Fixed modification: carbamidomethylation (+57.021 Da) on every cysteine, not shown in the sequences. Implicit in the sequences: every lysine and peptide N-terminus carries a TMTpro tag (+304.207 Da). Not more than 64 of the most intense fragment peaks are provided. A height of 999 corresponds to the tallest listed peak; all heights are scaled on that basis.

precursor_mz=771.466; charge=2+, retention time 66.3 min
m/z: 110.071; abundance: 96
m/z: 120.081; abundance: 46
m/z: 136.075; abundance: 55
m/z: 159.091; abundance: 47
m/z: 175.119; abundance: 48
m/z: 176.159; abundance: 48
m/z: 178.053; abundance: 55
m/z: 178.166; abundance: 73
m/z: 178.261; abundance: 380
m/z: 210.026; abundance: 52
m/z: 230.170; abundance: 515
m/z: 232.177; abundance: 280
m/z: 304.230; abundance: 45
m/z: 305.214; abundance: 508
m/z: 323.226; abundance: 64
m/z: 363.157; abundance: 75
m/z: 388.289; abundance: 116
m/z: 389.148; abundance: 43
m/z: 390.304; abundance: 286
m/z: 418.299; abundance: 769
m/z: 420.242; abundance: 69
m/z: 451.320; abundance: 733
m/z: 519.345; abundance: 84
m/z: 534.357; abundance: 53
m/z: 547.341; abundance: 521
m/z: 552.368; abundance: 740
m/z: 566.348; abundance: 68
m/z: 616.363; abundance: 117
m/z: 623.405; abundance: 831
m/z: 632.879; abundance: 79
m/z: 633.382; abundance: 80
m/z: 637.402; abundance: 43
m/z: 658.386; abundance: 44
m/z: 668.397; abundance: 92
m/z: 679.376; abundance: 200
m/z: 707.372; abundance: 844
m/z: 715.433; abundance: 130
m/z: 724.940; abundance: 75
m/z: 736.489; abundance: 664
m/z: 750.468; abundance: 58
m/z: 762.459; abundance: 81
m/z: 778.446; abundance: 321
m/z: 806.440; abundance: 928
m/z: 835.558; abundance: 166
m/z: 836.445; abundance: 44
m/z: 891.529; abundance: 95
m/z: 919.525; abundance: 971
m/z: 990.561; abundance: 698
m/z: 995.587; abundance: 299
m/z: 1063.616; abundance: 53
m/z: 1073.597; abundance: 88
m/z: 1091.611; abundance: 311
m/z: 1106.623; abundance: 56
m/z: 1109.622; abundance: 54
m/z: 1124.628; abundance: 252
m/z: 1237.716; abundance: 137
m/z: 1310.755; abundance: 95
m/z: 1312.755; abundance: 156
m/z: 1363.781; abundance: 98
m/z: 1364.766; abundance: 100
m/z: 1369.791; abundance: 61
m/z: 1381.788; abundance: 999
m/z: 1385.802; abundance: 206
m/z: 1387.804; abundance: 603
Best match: LECVLATK, 0.99
Mods: only the fixed ones; Explained intensity: 66%; Cleavages seen: 7 of 7; From protein: Obscurin (Obscn, A2AAJ9); Protein positions: 5866-5873; Stretches of unproven order: none
Interpreted peaks:
m/z 305.21: cleaved tag
m/z 389.15: int(ECV)
m/z 390.30: a(1)
m/z 418.30: b(1)
m/z 451.32: y(1)
m/z 519.35: a(2)
m/z 534.36: y(2)-H2O
m/z 547.34: b(2)
m/z 552.37: y(2)
m/z 623.41: y(3)
m/z 679.38: a(3)
m/z 707.37: b(3)
m/z 736.49: y(4)
m/z 762.46: precursor-H2O++
m/z 778.45: a(4)
m/z 806.44: b(4)
m/z 835.56: y(5)
m/z 891.53: a(5)
m/z 919.53: b(5)
m/z 990.56: b(6)
m/z 995.59: y(6)
m/z 1063.62: a(7)
m/z 1073.60: b(7)-H2O
m/z 1091.61: b(7)
m/z 1106.62: y(7)-H2O
m/z 1124.63: y(7)

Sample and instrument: Sampled organism(s): Mus musculus. Conditions of this sample: material: heart. Protein digestion was performed with trypsin. Note that the data were acquired on Orbitrap Fusion Lumos with HCD fragmentation.